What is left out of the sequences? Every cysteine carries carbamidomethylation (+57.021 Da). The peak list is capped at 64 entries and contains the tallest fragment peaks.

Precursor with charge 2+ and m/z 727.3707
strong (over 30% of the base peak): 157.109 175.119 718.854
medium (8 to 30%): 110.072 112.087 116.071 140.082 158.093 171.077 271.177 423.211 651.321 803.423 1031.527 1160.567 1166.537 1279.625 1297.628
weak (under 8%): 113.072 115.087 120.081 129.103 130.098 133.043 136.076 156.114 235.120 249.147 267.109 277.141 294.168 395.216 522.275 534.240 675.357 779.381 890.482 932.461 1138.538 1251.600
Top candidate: RHEVEQGCAVLR - 99%
Calculated mass: 1452.7256 Da
Protein match: Talin rod domain-containing protein 1 (TLNRD1, Q9H1K6)
Location: 157-168
Specificity: one end was not made by the enzyme
Order not shown by the fragments: G7-A9
Peak annotations: y1+ 175.119, y6+ 675.357, y7+ 803.423, y8+ 932.461, y9+ 1031.527, y10+ 1160.567, y11+ 1297.628, b2+ 294.168, b3+ 423.211, b4+ 522.275, b5+ 651.321, b6+ 779.381, b9++ 534.240, b10+ 1166.537, b11+ 1279.625, y1-H2O+ 157.109, y1-NH3+ 158.093, y2-NH3+ 271.177, b2-NH3+ 277.141, a3+ 395.216, a10+ 1138.538, p-NH3++ 718.854, HE internal 267.109, immonium H 110.072, immonium R-NH3 112.087, immonium C(cam) 133.043

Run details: Species: Homo sapiens. Recorded for this sample: strain: HEK293T; material: cell lysate; genotype: transient expression of GFP-TLNRD1; treatment: GFP-TLNRD1 bait; medium: DMEM with 10% fetal bovine serum; extract: GFP-Trap pulldown. Enzyme used for proteolysis: trypsin. Instrument: Orbitrap Fusion Lumos (fragmentation by HCD).